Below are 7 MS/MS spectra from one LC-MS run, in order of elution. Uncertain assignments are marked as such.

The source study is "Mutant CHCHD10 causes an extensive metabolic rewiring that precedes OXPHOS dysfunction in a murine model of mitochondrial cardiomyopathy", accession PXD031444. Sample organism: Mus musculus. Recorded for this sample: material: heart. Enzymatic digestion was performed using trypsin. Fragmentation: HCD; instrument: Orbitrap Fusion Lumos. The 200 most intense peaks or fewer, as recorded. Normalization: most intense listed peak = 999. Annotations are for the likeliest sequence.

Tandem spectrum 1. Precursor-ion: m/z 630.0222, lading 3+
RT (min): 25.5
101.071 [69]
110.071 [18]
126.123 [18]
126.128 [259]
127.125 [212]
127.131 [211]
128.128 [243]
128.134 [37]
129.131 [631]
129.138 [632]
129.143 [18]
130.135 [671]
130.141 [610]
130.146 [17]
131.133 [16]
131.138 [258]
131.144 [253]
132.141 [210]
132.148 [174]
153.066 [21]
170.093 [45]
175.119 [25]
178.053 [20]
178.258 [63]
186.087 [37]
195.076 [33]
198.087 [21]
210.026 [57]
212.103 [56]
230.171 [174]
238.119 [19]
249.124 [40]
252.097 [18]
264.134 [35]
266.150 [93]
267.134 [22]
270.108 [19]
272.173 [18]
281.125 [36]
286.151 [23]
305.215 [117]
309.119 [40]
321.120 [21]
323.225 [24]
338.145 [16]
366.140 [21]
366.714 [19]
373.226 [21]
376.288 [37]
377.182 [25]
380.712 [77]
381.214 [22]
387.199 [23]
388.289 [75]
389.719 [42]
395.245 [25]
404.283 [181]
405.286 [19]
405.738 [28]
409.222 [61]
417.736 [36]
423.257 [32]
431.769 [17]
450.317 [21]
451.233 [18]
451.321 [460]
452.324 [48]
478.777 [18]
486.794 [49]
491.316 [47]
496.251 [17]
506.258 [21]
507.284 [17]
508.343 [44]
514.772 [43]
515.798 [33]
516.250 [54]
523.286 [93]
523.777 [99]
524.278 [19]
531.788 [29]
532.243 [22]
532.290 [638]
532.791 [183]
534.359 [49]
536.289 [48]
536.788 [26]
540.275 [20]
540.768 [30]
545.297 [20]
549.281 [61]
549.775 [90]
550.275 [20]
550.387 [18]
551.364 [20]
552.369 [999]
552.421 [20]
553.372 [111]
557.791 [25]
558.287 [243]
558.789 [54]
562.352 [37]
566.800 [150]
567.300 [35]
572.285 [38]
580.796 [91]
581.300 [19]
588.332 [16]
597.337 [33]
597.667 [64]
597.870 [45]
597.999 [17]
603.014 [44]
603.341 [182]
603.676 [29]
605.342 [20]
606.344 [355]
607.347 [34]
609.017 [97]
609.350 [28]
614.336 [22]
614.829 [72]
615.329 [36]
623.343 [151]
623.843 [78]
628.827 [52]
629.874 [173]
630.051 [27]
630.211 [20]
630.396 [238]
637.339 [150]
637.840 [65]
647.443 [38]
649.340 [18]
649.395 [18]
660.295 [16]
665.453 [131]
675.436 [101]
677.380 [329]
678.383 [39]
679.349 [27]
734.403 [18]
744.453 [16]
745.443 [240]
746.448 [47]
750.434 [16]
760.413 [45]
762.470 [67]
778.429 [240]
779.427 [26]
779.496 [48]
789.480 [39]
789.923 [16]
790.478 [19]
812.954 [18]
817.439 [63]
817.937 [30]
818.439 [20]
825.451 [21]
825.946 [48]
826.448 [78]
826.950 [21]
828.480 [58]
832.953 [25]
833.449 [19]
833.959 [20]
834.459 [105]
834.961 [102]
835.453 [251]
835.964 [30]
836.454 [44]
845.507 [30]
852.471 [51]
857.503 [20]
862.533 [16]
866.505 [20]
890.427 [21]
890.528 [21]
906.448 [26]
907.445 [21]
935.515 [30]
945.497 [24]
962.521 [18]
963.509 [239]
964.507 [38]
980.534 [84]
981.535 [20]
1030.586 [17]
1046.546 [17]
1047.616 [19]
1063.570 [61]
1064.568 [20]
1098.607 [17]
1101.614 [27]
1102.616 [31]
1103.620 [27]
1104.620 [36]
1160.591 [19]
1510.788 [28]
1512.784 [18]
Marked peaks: none
Assignment: unassigned

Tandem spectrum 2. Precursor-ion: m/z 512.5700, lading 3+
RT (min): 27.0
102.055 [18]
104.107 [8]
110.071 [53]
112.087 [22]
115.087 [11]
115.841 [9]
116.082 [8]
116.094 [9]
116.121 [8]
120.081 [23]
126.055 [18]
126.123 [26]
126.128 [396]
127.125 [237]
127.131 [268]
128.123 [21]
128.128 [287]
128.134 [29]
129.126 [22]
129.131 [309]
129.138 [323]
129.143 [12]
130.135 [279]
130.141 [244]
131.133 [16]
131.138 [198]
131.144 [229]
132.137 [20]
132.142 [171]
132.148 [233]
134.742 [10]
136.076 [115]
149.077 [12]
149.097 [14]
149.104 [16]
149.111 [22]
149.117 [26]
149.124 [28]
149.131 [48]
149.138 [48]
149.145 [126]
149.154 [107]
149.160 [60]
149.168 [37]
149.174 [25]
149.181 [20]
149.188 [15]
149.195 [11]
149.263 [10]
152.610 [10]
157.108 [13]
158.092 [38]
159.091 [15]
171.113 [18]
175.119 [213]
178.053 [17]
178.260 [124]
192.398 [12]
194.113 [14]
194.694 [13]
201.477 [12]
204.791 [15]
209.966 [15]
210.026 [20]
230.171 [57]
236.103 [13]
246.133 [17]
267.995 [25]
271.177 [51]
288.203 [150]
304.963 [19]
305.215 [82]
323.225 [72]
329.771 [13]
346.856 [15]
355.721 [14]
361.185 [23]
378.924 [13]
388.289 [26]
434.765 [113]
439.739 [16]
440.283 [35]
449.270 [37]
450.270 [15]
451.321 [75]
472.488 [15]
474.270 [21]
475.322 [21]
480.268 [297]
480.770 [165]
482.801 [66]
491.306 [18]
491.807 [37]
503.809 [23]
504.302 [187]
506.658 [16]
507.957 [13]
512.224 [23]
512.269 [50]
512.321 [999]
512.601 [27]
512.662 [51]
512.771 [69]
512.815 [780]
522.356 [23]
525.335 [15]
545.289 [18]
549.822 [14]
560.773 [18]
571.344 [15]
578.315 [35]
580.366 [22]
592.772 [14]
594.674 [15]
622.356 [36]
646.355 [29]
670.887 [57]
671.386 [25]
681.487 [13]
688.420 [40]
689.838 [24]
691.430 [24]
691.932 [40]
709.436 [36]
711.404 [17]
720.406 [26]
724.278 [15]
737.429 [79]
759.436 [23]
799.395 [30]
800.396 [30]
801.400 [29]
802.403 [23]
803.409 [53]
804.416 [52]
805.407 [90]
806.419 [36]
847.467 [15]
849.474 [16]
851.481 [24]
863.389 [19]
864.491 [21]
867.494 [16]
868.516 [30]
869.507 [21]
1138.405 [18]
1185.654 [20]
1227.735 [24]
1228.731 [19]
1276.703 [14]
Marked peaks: none
Assignment: unknown

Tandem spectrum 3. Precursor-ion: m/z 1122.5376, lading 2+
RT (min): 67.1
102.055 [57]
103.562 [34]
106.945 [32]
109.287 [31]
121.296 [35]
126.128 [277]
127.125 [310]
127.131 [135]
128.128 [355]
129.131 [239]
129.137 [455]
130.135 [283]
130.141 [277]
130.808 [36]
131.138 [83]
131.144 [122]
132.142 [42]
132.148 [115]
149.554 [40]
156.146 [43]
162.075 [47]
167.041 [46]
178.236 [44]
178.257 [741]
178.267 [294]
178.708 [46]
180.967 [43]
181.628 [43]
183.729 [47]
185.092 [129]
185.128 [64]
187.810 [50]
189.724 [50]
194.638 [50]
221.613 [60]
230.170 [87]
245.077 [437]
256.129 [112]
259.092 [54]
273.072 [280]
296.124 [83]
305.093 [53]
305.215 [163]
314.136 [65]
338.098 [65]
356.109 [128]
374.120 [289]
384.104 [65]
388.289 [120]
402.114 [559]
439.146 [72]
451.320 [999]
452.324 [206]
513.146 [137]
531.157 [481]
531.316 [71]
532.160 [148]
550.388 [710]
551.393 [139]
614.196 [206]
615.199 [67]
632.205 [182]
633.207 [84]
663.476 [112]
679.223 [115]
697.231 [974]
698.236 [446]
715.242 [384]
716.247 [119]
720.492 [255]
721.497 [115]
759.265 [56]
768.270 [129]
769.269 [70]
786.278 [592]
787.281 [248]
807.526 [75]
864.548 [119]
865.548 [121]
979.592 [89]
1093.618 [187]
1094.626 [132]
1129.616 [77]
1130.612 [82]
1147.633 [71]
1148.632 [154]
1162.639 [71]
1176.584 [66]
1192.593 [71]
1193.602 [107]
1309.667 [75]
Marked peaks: none
Assignment: unassigned

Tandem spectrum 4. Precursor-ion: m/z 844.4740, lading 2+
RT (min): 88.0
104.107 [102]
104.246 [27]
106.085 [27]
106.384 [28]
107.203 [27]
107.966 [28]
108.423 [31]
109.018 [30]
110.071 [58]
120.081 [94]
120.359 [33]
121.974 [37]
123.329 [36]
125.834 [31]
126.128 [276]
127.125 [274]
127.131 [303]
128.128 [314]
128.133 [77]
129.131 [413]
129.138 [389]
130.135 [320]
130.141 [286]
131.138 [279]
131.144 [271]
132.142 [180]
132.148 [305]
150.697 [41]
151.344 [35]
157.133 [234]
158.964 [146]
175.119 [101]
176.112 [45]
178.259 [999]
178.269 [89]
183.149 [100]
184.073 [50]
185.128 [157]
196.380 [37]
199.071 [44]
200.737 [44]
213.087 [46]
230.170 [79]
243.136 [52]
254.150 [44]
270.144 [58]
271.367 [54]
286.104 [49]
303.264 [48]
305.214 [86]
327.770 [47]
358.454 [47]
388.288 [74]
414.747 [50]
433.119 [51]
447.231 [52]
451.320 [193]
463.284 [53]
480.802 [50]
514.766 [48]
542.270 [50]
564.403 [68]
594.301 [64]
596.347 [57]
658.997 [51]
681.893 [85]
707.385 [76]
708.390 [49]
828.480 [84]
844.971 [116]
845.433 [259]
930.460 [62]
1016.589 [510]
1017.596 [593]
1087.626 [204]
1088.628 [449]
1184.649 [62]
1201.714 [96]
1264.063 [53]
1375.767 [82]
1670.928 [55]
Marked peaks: none
Assignment: no reliable match

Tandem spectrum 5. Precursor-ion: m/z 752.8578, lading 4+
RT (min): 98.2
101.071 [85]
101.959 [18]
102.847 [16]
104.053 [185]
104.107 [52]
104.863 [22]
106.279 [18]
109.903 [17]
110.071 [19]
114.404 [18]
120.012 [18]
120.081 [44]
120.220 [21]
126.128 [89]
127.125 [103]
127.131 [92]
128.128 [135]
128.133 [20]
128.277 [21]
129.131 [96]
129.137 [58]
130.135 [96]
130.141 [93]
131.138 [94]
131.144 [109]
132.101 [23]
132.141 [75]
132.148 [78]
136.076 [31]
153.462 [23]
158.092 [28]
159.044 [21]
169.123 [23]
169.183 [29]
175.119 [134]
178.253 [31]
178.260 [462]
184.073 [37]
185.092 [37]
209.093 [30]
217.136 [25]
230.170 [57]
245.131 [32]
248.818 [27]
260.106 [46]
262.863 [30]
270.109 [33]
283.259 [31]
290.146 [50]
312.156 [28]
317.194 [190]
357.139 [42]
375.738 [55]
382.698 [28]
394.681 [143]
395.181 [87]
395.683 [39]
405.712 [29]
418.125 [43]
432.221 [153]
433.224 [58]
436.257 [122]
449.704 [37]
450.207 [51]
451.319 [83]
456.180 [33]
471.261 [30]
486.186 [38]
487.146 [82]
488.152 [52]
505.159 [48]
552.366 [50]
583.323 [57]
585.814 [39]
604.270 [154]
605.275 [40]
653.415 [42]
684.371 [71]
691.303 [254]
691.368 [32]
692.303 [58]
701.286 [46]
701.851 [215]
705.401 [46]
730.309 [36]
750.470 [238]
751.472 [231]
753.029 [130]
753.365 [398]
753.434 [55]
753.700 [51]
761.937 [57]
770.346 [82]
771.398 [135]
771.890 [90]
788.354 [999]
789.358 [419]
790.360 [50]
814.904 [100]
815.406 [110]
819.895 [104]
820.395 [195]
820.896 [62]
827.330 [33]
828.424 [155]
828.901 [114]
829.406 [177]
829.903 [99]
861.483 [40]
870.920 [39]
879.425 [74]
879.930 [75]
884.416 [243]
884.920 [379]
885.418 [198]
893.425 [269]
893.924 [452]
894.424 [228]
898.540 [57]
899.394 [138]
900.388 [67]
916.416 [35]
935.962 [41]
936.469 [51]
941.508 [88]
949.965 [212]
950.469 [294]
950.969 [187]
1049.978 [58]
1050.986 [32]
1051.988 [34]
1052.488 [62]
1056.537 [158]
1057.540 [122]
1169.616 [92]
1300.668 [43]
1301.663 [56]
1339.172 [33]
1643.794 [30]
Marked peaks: none
Assignment: no peptide assigned

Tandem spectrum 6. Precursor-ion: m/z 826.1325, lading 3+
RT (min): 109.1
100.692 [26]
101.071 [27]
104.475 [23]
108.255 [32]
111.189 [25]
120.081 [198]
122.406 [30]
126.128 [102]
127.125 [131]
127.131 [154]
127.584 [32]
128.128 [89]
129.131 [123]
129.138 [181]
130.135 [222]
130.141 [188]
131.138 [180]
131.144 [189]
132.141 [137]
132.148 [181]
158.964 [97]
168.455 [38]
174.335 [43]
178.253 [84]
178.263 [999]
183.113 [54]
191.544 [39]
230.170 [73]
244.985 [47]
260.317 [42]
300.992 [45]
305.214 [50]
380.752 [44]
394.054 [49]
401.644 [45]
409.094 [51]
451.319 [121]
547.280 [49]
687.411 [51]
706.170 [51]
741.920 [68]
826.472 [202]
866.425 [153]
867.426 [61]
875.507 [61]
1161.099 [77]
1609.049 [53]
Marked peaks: none
Assignment: no confident match

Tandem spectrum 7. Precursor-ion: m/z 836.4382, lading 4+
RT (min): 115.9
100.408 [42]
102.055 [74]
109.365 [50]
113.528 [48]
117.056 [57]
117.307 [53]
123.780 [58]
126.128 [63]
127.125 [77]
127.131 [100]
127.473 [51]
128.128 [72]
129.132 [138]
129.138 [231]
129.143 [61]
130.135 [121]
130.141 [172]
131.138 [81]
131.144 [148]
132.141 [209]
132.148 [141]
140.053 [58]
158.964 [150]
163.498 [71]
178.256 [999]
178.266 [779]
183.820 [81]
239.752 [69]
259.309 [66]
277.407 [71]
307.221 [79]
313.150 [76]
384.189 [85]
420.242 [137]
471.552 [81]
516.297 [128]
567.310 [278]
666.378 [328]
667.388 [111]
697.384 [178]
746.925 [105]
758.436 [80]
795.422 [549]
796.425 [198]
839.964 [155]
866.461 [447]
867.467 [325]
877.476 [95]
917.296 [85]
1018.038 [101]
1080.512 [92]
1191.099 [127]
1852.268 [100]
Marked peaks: y4 at 516.297; b1 +(+304.21)-D at 420.242; b2 +F at 567.310; b3 +V at 666.378; b4 +E at 795.422; b5 +A at 866.461; PSQ internal at 313.150; APSQ internal at 384.189; WEK(+304.21)E internal at 877.476; imm(E) at 102.055; reporter at 126.128; reporter at 127.125; reporter at 127.131; reporter at 128.128; reporter at 129.132; reporter at 129.138; reporter at 129.143; reporter at 130.135; reporter at 130.141; reporter at 131.138; reporter at 131.144; reporter at 132.141; reporter at 132.148; b4 iso1 at 796.425; b5 iso1 at 867.467
Assignment: (+304.21)-DFVEAPSQMLENWVWEK(+304.21)EPLMR
P(correct): 90%